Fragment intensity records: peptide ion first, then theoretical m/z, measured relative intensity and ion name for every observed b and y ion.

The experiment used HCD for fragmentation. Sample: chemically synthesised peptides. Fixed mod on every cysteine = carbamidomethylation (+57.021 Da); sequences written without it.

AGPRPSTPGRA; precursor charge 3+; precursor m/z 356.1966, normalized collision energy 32
129.066, 18 b2
200.619, 21 y4^2
303.178, 32 y3
382.220, 16 b4
400.230, 100 y4
421.236, 5 y8^2
469.762, 41 y9^2
489.267, 5 b10^2
498.273, 42 y10^2
566.305, 16 b6
588.310, 5 y6
667.352, 6 b7
685.363, 31 y7

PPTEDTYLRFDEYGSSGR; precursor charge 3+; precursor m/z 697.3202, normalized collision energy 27
668.314, 29 b11^2
755.332, 14 y7
775.865, 29 y13^2
833.379, 29 y14^2
897.900, 29 y15^2
948.424, 57 y16^2
996.950, 100 y17^2

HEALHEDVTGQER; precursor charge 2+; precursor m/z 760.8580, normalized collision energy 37
175.119, 76 y1
267.109, 100 b2
338.146, 63 b3
451.230, 39 b4
535.747, 34 y9^2
689.358, 71 y6
804.385, 61 y7
933.427, 90 y8
1070.486, 62 y9
1254.607, 52 y11

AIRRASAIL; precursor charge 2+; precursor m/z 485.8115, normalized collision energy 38
132.102, 100 y1
185.128, 25 b2
245.186, 38 y2
249.169, 50 b4^2
328.204, 44 b6^2
363.722, 100 b7^2
393.751, 12 y7^2
420.264, 50 b8^2
450.293, 12 y8^2
630.393, 25 y6
726.437, 25 b7